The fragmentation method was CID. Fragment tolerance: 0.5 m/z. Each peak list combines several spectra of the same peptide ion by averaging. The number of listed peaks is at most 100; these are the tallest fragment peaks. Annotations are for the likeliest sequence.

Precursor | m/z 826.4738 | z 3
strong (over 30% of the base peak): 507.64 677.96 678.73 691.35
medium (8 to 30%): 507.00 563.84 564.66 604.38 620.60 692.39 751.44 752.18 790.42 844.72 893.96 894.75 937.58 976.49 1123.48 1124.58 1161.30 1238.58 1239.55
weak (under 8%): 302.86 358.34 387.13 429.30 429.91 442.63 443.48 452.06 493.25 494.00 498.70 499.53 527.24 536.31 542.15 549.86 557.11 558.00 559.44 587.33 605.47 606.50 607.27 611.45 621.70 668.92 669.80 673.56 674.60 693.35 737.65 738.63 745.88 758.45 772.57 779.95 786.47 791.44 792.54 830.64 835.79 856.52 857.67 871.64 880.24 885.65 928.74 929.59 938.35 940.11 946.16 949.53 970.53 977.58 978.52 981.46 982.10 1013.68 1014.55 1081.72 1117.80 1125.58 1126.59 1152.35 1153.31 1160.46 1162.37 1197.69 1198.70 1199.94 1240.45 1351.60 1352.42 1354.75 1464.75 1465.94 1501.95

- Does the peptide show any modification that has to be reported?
  The answer is yes: a TMT 6/10/11-plex tag on the N-terminus and a TMT 6/10/11-plex tag on K1.

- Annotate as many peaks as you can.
  b2++ (358.34); b4++ (443.48); b5++ (507.64); b6++ (563.84); y5+ (604.38); y5+ iso1 (605.47); b7++ (620.60); b8++ (677.96); y6+ (691.35); y6+ iso1 (692.39); b9++ (751.44); b3+ (772.57); y7+ (790.42); y7+ iso1 (791.44); b10++ (844.72); b4+ (885.65); b11++ (893.96); y16++ (946.16); y8+ (976.49); y8+ iso1 (977.58); b5+ (1013.68); b5+ iso1 (1014.55); y9+ (1123.48); y9+ iso1 (1124.58); b6+ (1126.59); b16++ (1152.35); y10+ (1238.58); y10+ iso1 (1239.55); y11+ (1351.60); b8+ (1354.75)

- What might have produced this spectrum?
  1. (tmt)-K(tmt)QGLQLLDFWVSPFGQR (99%)

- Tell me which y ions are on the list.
  y5, y6, y7, y8, y9, y10, y11 and y16.

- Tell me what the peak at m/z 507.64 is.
  Ion: b5++. m/z: 507.64. Corresponds to the first 5 residues (KQGLQ), charge 2+.

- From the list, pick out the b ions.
  b2, b3, b4, b5, b6, b7, b8, b9, b10, b11 and b16.